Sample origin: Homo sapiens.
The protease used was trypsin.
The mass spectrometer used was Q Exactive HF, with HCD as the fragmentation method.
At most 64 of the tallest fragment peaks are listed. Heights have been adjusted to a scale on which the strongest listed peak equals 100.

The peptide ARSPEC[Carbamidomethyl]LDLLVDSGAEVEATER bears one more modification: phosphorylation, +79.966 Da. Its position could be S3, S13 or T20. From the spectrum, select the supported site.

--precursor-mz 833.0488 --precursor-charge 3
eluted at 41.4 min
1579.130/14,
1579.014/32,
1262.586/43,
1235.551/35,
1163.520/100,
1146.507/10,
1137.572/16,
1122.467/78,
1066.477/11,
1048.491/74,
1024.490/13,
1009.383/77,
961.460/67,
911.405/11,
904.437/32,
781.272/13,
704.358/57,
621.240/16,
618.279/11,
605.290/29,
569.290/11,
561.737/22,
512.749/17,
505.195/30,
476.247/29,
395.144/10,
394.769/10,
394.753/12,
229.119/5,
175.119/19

Site = S3; peptide = ARS[Phospho]PEC[Carbamidomethyl]LDLLVDSGAEVEATER. Modification at S3 explains b8 at 1009.383, b9 at 1122.467 and y11 at 1163.520; modification at S13 does not. The fragment evidence, b8 at 1009.383, b9 at 1122.467 and y11 at 1163.520, agrees with S3 but not with T20.

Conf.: near certain
Ion assignments: 175.119 y1; 229.119 internal-LD; 395.144 b3; 476.247 y4; 505.195 b8^2; 512.749 b9-98^2; 561.737 b9^2; 569.290 b10-98^2; 605.290 y5; 618.279 b10^2; 621.240 b5; 704.358 y6; 781.272 b6; 904.437 y8; 911.405 b8-98; 961.460 y9; 1009.383 b8; 1024.490 b9-98; 1048.491 y10; 1122.467 b9; 1137.572 b10-98; 1163.520 y11; 1235.551 b10; 1262.586 y12